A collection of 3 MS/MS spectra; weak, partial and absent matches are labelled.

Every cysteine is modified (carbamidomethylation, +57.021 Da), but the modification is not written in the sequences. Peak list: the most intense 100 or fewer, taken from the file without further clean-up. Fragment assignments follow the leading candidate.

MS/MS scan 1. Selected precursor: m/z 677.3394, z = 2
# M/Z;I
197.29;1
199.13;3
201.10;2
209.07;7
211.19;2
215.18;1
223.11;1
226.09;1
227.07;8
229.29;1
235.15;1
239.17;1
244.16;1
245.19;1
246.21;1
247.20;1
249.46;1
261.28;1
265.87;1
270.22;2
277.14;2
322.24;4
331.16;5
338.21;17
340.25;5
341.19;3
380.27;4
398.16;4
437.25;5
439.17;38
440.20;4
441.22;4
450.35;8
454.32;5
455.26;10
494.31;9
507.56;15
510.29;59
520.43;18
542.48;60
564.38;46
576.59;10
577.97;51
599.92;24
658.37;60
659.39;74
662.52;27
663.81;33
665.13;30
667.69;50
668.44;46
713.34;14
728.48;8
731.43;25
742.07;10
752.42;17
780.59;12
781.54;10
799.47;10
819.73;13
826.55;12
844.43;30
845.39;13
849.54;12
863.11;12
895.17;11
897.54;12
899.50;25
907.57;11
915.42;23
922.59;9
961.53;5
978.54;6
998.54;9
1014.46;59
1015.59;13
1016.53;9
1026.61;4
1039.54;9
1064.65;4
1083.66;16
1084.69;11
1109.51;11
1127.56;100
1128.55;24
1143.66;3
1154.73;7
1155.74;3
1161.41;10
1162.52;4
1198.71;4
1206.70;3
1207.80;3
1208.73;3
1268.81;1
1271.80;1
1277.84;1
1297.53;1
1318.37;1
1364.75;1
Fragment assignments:
338.21,y2 +YR
439.17,y3 +T
510.29,y4 +A
752.42,y6 +EI
899.50,y7 +M[Oxidation]
450.35,y7(2+)
1014.46,y8 +D
1127.56,y9 +L
564.38,y9(2+)
1198.71,y10 +A
599.92,y10(2+)
227.07,b2 +[Acetyl]-LA
340.25,b3 +L
455.26,b4 +D
731.43,b6 +M[Oxidation]E
844.43,b7 +I
915.42,b8 +A
1016.53,b9 +T
1109.51,y9-18
209.07,b2-18
322.24,b3-18
437.25,b4-18
713.34,b6-18
897.54,b8-18
998.54,b9-18
199.13,a2
668.44,precursor-18(2+)
440.20,y3 13C
845.39,b7 13C
1015.59,y8 13C
1128.55,y9 13C
Call: [Acetyl]-LALDM[Oxidation]EIATYR
Assignment confidence: 0.65

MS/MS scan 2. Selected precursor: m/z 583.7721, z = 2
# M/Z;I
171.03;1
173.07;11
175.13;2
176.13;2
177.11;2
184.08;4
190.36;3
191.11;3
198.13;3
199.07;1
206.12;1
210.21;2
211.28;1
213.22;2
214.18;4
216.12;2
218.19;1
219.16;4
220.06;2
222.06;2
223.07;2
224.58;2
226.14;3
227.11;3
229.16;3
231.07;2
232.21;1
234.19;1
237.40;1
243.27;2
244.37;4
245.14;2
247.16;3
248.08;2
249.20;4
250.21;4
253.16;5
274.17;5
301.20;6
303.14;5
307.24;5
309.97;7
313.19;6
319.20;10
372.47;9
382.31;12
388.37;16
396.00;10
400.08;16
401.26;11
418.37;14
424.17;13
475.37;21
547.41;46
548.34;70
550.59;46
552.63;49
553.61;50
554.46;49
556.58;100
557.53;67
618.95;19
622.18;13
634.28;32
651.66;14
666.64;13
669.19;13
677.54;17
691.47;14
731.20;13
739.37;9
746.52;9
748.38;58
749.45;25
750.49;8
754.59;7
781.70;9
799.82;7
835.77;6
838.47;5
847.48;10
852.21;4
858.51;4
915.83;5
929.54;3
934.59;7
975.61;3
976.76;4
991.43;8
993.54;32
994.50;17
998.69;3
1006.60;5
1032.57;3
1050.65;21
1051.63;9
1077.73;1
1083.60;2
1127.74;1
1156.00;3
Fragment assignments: nothing assigned
Call: none found

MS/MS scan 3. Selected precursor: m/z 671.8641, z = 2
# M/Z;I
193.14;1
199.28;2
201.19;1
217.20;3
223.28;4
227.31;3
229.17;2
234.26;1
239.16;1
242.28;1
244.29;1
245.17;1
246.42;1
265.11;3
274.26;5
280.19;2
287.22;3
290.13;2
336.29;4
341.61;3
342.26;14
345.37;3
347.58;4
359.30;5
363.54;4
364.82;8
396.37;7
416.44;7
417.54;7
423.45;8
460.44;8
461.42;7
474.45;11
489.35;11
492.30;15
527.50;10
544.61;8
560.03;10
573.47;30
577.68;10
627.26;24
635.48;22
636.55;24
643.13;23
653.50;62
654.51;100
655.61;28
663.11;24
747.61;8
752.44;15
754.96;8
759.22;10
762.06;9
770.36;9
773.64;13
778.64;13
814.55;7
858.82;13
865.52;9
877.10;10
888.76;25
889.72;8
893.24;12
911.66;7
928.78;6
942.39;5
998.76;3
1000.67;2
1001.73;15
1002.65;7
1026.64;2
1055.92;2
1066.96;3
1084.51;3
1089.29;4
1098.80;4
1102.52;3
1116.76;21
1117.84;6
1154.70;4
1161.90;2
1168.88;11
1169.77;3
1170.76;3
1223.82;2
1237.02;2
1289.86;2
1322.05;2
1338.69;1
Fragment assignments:
274.26,y2 +VR
345.37,y3 +A
460.44,y4 +D
573.47,y5 +I
773.64,y7 +SI
888.76,y8 +D
1001.73,y9 +L
1116.76,y10 +D
227.31,b2 +[Delta:H(2)C(2)]-SL
342.26,b3 +D
998.76,b9
1168.88,b11 +AV
1098.80,y10-18
752.44,b7-18
865.52,b8-18
199.28,a2
663.11,precursor-18(2+)
889.72,y8 13C
1002.65,y9 13C
1117.84,y10 13C
1169.77,b11 13C
Call: [Delta:H(2)C(2)]-SLDLDSIIDAVR
Assignment confidence: 0.85

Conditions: Protease used: trypsin. The peptides were measured on LTQ Orbitrap Velos. Fragment m/z values are accurate only to about 0.5.